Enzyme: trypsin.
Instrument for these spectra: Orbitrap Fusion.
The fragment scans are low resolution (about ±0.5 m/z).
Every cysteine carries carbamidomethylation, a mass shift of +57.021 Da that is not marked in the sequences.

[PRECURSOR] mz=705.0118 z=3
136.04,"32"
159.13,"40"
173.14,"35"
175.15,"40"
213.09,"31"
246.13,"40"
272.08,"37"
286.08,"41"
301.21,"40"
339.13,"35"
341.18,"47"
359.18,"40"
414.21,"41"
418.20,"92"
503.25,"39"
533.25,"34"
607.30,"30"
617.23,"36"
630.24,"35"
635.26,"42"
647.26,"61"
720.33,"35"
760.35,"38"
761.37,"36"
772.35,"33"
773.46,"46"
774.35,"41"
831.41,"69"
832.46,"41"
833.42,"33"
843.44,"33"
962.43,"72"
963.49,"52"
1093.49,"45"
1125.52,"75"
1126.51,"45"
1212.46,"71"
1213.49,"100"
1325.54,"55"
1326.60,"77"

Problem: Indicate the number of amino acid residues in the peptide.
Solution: The peptide has 18 residues.

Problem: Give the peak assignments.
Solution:
Y immonium	136.04
W immonium	159.13
b2	173.14
b3-18	286.08
y3	418.20
y4	533.25
y5	647.26
y12^2+	720.33
y6	760.35
y7	831.41
y7 13C	832.46
y8	962.43
y8 13C	963.49
y9	1125.52
y9 13C	1126.51
y10	1212.46
y11	1325.54

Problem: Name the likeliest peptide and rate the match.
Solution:
* ATMANWLLSYMAINDKRD | near certain, 99%

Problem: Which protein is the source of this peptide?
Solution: DUF1823 domain-containing protein (Tery_2882, Q110M0), residues 107 to 124.

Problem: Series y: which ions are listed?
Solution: y3, y4, y5, y6, y7, y8, y9, y10, y11 and y12.

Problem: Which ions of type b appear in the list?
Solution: b2.